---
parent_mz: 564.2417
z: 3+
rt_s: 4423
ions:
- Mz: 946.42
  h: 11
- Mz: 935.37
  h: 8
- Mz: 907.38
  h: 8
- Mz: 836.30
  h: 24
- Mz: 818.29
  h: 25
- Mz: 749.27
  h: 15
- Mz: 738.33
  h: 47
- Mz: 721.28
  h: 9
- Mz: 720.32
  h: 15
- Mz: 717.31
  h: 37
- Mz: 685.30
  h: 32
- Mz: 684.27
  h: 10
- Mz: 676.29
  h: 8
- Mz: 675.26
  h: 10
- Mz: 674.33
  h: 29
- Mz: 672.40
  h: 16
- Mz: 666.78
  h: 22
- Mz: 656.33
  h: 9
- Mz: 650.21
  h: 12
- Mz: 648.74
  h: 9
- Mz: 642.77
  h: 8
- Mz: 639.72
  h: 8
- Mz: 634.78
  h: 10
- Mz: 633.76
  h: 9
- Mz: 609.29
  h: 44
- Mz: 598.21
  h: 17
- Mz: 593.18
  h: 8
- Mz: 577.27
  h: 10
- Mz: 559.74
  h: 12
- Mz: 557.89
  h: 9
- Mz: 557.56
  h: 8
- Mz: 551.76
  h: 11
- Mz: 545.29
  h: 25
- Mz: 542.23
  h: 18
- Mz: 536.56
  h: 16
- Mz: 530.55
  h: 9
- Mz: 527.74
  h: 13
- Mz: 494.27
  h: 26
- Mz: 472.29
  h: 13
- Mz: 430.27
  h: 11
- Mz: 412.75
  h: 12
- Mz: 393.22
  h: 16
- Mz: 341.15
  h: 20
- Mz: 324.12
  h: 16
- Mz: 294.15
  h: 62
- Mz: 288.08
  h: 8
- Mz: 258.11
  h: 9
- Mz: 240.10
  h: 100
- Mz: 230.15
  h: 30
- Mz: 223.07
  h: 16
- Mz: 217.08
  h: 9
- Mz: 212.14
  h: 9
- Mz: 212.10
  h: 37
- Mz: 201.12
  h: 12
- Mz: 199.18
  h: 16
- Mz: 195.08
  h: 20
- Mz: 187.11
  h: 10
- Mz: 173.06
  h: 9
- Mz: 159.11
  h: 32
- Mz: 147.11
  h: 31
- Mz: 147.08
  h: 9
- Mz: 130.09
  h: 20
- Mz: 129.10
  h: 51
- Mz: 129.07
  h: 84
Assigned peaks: none made
Likeliest peptide: no confident match
Precursor neutral mass: 1689.703 Da

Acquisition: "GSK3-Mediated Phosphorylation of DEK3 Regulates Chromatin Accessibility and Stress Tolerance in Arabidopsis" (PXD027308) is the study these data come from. Source species: Arabidopsis thaliana. Conditions of this sample: material: seedling nuclei; time: 10 days old; genotype: DEK3 T313A-GFP (phospho-null); treatment: GFP immunoprecipitation; extract: anti-GFP pull-down of cross-linked nuclear extract. The sample was digested using trypsin. Measured on Q Exactive (HCD).